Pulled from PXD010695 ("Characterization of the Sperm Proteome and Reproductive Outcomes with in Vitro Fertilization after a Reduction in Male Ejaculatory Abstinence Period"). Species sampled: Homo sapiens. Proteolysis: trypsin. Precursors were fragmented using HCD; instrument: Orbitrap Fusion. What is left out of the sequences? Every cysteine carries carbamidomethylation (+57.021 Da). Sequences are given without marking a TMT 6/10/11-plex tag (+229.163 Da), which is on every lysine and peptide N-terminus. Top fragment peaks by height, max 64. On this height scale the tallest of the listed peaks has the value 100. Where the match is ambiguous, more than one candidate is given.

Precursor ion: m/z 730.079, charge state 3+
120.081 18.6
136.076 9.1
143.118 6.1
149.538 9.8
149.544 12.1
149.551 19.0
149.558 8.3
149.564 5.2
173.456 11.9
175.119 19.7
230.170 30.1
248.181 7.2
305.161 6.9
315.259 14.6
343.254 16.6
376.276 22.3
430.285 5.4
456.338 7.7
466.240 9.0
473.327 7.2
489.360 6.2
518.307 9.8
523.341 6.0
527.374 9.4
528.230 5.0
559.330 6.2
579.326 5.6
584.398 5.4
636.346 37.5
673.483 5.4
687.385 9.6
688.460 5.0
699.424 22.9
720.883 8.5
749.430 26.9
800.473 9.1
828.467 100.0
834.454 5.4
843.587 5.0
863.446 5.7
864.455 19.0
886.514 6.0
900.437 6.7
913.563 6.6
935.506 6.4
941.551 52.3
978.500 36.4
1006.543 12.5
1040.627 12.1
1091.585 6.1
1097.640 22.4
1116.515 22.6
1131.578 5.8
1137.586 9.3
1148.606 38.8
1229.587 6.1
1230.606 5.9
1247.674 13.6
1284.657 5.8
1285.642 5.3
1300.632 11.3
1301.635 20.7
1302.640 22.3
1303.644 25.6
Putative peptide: LLAGDEIVGINDIGLSGFR [confident]
PTMs: only the fixed ones
Chemical formula: C95[13C]4H163N24[15N]O30
Calculated monoisotopic mass: 2187.2102 Da
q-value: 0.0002
From protein: Protein Shroom2 (SHROOM2, Q13796)
Position in protein: 68-86
Observed mass: 2187.215 Da
Stretches of unproven order: S16-F18
What each peak is: {"y1": 175.119, "y4": 466.240, "y5": 579.326, "y6": 636.346, "y7": 749.430, "y8": 864.455, "y9": 978.500, "y10": 1091.585, "y11": 1148.606, "y12": 1247.674, "b1": 343.254, "b2": 456.338, "b3": 527.374, "b4": 584.398, "b5": 699.424, "b6": 828.467, "b7": 941.551, "b8": 1040.627, "b9": 1097.640, "y2-17": 305.161, "y11-17": 1131.578, "a1": 315.259, "a6": 800.473, "imm F": 120.081, "intact tag": 230.170}